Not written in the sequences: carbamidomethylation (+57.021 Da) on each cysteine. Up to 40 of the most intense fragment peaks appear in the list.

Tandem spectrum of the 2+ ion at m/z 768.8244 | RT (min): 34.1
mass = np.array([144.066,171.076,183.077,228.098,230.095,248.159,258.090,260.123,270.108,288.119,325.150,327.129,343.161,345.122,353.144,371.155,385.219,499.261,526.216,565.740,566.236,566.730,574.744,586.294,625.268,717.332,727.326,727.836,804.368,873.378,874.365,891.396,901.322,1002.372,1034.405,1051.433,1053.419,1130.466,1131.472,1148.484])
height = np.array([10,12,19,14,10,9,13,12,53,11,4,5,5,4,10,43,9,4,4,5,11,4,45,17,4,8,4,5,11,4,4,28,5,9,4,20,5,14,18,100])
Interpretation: [Acetyl]-TGSTPCSSMSNHTK
Estimated probability: 0.99
Elemental formula: C59H97N19O25S2
Calculated mass: 1535.6344 Da
Mass error: -0.1 ppm
Matched intensity: 87%
Protein match: Serine/threonine-protein kinase 38 (STK38, Q15208)
Precursor neutral mass: 1535.634 Da
Stretches of unproven order: G2-S3, T13-K14
Fragment matches: 144.07 b1; 183.08 b2-18; 230.10 internal-PC-28; 248.16 y2; 258.09 internal-PC; 260.12 a3; 270.11 b3-18; 288.12 b3; 343.16 internal-GSTP; 345.12 internal-PCS; 371.16 b4-18; 385.22 y3; 499.26 y4; 526.22 y9^2; 565.74 y10-18^2; 566.24 y10-17^2; 574.74 y10^2; 586.29 y5; 625.27 y11^2; 717.33 y6; 804.37 y7; 873.38 y8-18; 874.37 y8-17; 891.40 y8; 1034.41 y9-17; 1051.43 y9; 1130.47 y10-18; 1131.47 y10-18 13C; 1148.48 y10

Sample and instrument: The biological material was derived from Homo sapiens. Fragmentation technique: HCD.